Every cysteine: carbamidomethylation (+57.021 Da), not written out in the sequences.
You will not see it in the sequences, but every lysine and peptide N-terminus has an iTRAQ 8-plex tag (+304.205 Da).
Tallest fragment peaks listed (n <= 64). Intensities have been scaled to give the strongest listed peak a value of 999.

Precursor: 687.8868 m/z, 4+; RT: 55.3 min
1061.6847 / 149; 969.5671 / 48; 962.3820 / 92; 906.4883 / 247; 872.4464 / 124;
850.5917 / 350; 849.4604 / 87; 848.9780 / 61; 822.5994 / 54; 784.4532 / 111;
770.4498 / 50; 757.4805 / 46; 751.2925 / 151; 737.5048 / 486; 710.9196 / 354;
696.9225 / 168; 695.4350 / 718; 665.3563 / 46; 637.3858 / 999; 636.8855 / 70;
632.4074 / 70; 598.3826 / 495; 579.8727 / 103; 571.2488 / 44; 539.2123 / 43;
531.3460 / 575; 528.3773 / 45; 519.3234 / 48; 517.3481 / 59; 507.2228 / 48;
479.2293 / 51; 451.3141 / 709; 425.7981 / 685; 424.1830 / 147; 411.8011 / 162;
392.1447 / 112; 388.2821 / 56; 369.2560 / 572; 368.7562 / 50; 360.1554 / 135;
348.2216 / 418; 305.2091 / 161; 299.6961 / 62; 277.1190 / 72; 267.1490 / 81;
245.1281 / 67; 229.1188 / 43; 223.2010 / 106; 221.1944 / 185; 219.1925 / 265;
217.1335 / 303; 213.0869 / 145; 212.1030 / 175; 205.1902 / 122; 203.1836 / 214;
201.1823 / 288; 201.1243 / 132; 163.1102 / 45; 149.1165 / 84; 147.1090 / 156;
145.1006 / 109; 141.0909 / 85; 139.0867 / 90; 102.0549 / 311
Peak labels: 637.3858 [b6++], 695.4350 [y3], 451.3141 [y1], 425.7981 [b2++], 531.3460 [b4++], 369.2560 [b1++], 598.3826 [y2], 737.5048 [b1], 348.2216 [y3++], 710.9196 [b7++], 850.5917 [b2], 102.0549 [imm(E)], 217.1335 [int PF-CO], 906.4883 [b10++], 212.1030 [int PN], 305.2091 [whole tag], 751.2925 [int PDFFED], 1061.6847 [b4], 424.1830 [int FFE], 213.0869 [int PD], 360.1554 [int PDF], 201.1243 [int DL-CO], 392.1447 [int FED], 784.4532 [b8++], 579.8727 [b5++], 277.1190 [int FE], 245.1281 [int PF], 299.6961 [y2++], 848.9780 [b9++], 822.5994 [a2], 507.2228 [int PDFF], 571.2488 [int PNPDF], 229.1188 [int DL], 539.2123 [int DFFE]
Interpretation: KIPNPDFFEDLEPFK (very high, 99%)
PTMs: only the fixed ones
Theoretical neutral mass: 2747.5302 Da
Error: -4.4 ppm
Bonds covered: 12 of 14
Protein match: Calnexin (CANX, A0A452DM15)
Residues the ladder does not order: P3-N4, L11-E12

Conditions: Organism of origin: Capra hircus. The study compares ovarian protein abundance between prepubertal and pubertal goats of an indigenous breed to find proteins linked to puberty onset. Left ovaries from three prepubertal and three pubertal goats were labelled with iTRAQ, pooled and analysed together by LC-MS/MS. Recorded for this sample: strain: Anhui white goat; material: ovary; itraq mix: prepubertal and pubertal ovaries. Peptides were produced with trypsin as the protease. What were the spectra measured on? Q Exactive HF.